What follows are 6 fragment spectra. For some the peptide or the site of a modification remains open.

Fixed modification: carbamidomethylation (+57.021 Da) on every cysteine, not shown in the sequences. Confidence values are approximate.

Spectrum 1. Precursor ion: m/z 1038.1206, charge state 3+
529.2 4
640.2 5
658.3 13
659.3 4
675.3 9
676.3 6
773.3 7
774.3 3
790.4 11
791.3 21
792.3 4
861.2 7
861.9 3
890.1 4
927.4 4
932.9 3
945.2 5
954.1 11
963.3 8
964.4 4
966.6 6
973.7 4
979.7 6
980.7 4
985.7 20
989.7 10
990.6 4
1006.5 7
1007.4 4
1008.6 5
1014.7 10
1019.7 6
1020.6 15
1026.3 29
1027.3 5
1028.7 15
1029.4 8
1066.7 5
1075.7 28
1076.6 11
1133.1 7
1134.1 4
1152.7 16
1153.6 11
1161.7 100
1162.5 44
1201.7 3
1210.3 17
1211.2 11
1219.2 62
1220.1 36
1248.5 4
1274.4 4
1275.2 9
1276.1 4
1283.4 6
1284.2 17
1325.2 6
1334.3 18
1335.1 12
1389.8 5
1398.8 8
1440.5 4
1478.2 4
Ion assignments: 675.3 = y6+, 790.4 = y7+, 1006.5 = y9+, 1248.5 = y11+, 861.2 = y15++, 954.1 = y17++, 1075.7 = y20++, 1133.1 = y21++, 1161.7 = y22++, 1219.2 = y23++, 1334.3 = y25++, 1398.8 = y26++, 985.7 = y28+++, 1014.7 = y29+++, 791.3 = b8+, 963.3 = b10+, 658.3 = b7-H2O+ or y6-NH3+, 989.7 = y18++ or b29+++, 792.3 = b8+ M+1, 964.4 = b10+ M+1, 1007.4 = y9+ M+1
First choice: ASGTETEN(deam)GDATAGENKTENKTDDQQGQSK (99%)
Formula: C120H194N38O59
Intensity explained: 49%
Bonds covered: 14 of 29
Protein: XK-related protein (CGI_10026220, K1QE53)
Protein positions: 447-476
Neutral mass: 3111.340 Da

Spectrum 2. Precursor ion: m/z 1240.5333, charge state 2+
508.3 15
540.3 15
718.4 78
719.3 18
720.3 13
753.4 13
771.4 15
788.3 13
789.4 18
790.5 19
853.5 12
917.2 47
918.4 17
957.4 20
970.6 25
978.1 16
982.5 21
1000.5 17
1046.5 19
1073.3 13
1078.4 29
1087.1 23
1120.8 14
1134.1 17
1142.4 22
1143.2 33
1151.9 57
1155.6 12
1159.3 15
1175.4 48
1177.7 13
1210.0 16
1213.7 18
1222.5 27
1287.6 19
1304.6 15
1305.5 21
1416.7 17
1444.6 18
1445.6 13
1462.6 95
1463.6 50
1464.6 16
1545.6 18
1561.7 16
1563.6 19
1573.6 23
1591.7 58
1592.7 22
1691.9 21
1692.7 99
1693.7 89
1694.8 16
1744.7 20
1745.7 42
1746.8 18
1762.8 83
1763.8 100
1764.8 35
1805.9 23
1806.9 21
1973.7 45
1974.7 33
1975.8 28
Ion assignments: 508.3 = y4+, 718.4 = y6+, 789.4 = y7+, 917.2 = y8+, 1046.5 = y9+, 1175.4 = y10+, 1304.6 = y11+, 1462.6 = y13+, 1591.7 = y14+, 1692.7 = y15+, 1805.9 = y16+, 788.3 = b8+, 1305.5 = b13+, 1563.6 = b15+, 1691.9 = b16+, 1762.8 = b17+, 1087.1 = b21++, 1444.6 = y13-H2O+, 1573.6 = y14-H2O+, 1000.5 = b10-H2O+, 1416.7 = b14-H2O+, 1545.6 = b15-H2O+, 1744.7 = b17-H2O+, 1745.7 = b17-NH3+, 771.4 = b8-NH3+ or y7-H2O+, 1287.6 = b13-H2O+ or y11-NH3+, 719.3 = y6+ M+1, 918.4 = y8+ M+1, 1445.6 = y13-H2O+ M+1, 1463.6 = y13+ M+1, 1592.7 = y14+ M+1, 1693.7 = y15+ M+1, 1746.8 = b17-NH3+ M+1, 1763.8 = b17+ M+1, 1806.9 = y16+ M+1
First choice: TTN(deam)GDNALTEGTEEEKAPIAEEC (80%) / TTNGDN(deam)ALTEGTEEEKAPIAEEC (15%)
The fragments leave the site open.
Neutral mass: 2479.052 Da

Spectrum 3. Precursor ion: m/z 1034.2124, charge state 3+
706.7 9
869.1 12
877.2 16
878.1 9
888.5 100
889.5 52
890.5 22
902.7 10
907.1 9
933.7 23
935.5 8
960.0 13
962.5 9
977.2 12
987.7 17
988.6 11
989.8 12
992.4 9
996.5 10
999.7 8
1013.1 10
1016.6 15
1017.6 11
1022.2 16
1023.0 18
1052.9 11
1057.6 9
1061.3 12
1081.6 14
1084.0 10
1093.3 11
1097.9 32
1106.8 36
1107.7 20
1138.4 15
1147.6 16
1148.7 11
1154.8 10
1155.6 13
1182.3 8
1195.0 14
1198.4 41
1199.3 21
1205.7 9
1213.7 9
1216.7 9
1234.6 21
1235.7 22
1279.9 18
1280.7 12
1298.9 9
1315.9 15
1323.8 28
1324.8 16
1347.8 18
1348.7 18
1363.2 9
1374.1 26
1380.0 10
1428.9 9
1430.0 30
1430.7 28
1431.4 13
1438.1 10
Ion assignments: 888.5 = y8+, 987.7 = y9+, 1147.6 = y10+, 1234.6 = y11+, 1347.8 = y12+, 907.1 = y16++, 1081.6 = y19++, 1315.9 = y23++, 1430.0 = y25++, 877.2 = b15++, 933.7 = b16++, 977.2 = b17++, 1106.8 = b19++, 1205.7 = b21++, 1216.7 = y11-H2O+, 1097.9 = b19-H2O++, 889.5 = y8+ M+1, 1148.7 = y10+ M+1, 1348.7 = y12+ M+1
First choice: IQIDNQLLDAYHQTVLSCVPTPAYLVK as its M+1 isotope (90%)
Formula: C140H223N35O42S
Intensity explained: 42%
Bonds covered: 10 of 26
Neutral mass: 3099.615 Da (M+1 peak)

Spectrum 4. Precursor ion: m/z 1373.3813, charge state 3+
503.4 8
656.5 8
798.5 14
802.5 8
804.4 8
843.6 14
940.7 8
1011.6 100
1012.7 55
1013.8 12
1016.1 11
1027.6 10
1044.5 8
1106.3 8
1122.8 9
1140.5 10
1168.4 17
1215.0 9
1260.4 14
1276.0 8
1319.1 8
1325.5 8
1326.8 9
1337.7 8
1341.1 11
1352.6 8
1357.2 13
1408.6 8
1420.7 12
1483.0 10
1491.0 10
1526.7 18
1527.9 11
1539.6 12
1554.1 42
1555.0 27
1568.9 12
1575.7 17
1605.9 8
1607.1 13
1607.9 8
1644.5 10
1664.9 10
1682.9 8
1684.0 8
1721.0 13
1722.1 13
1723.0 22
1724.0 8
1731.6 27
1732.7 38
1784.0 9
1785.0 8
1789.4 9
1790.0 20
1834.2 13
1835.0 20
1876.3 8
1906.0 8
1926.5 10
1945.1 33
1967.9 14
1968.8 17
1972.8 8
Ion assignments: 503.4 = y5+, 843.6 = y9+, 1011.6 = y11+, 1526.7 = y16+, 1168.4 = y23++, 1276.0 = y25++, 1575.7 = y30++, 1682.9 = y32++, 1731.6 = y33++, 1789.4 = y34++, 1945.1 = y37++, 1326.8 = b12+, 1568.9 = b14+, 1784.0 = b16+, 1967.9 = b18+, 1215.0 = b22++, 1325.5 = b24++, 1554.1 = b28++, 1972.8 = b38++, 1012.7 = y11+ M+1, 1527.9 = y16+ M+1, 1785.0 = b16+ M+1, 1968.8 = b18+ M+1
First choice: IN(deam)SLLDPQSPFLELSQLAGYQLYGEDDVPAGGIITGIGR (30%) / INSLLDPQSPFLELSQLAGYQLYGEDDVPAGGIITGIGR as its M+1 isotope (25%) / INSLLDPQ(deam)SPFLELSQLAGYQLYGEDDVPAGGIITGIGR (15%) / INSLLDPQSPFLELSQ(deam)LAGYQLYGEDDVPAGGIITGIGR (15%)
Either deamidation, or the instrument picked a heavier isotope.
Neutral mass: 4117.122 Da

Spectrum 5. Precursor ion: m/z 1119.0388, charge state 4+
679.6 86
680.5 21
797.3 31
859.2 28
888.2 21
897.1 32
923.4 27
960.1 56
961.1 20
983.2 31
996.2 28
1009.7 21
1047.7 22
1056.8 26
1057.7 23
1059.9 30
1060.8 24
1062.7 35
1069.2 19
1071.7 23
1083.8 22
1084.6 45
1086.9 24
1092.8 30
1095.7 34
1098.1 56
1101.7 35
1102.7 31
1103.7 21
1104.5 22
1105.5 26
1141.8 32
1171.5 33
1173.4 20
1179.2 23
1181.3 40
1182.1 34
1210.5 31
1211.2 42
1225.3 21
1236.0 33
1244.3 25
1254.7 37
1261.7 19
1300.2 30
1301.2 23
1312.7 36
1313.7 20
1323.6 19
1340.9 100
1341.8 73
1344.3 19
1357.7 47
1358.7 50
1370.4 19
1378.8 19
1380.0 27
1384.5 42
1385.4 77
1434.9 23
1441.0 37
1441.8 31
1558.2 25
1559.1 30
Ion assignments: 1357.7 = y11+, 859.2 = y14++, 960.1 = y16++, 1009.7 = y17++, 1181.3 = y20++, 1254.7 = y21++, 1340.9 = y23++, 1384.5 = y24++, 923.4 = y24+++, 1441.0 = y25++, 1380.0 = y36+++, 1261.7 = b11+, 897.1 = b16++, 983.2 = b18++, 1056.8 = b19++, 1378.8 = b25++, 1558.2 = b28++, 1358.7 = b12-H2O+, 1047.7 = b19-H2O++
First choice: TAYGEDLIERLDSELSGDFLETVMALFVPPAHYDAWCIK as its M+1 isotope (90%)
Formula: C203H303N47O63S2
Intensity explained: 33%
Bonds covered: 11 of 38
Neutral mass: 4472.126 Da (M+1 peak)

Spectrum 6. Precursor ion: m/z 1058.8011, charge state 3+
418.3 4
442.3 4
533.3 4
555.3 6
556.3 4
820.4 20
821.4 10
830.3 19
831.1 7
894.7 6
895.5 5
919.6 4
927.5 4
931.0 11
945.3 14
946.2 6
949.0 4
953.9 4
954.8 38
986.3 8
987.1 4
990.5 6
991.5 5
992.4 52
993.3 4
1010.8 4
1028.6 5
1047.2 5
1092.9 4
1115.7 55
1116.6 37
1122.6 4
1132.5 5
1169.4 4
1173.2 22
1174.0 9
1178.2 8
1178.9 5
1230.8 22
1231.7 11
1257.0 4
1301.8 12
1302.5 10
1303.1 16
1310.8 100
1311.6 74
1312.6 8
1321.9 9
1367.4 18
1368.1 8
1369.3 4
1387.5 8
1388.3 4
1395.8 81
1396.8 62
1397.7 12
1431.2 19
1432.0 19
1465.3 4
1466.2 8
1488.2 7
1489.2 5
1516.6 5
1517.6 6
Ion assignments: 418.3 = y4+, 533.3 = y5+, 820.4 = y8+, 919.6 = y9+, 990.5 = y10+, 894.7 = y17++, 1115.7 = y21++, 1173.2 = y22++, 1230.8 = y23++, 1310.8 = y24++, 1367.4 = y25++, 1395.8 = y26++, 931.0 = y26+++, 1431.2 = y27++, 954.8 = y27+++, 992.4 = y28+++, 442.3 = b5+, 555.3 = b6+, 830.3 = b8+, 945.3 = b9+, 1387.5 = b13+, 1516.6 = b14+, 1028.6 = b19++, 1092.9 = b20++, 1178.2 = b22++, 1257.0 = b24++, 1321.9 = b25++, 1465.3 = b28++, 927.5 = b9-H2O+, 1301.8 = y24-H2O++ or y24-NH3++, 821.4 = y8+ M+1, 831.1 = b8+ M+1, 946.2 = b9+ M+1, 1517.6 = b14+ M+1
First choice: AELAGICDDPSEEEPAKENEAVSAEN(deam)GDVK (95%)
Formula: C129H204N34O57S
Intensity explained: 63%
Bonds covered: 18 of 29
Protein: XK-related protein (CGI_10026220, K1QE53)
Protein positions: 417-446
Neutral mass: 3173.381 Da

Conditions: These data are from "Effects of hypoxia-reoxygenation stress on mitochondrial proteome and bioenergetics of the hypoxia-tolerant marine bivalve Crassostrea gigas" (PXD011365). This sample is of Magallana gigas origin. For digestion, trypsin was used. Fragment tolerance: 0.5 m/z.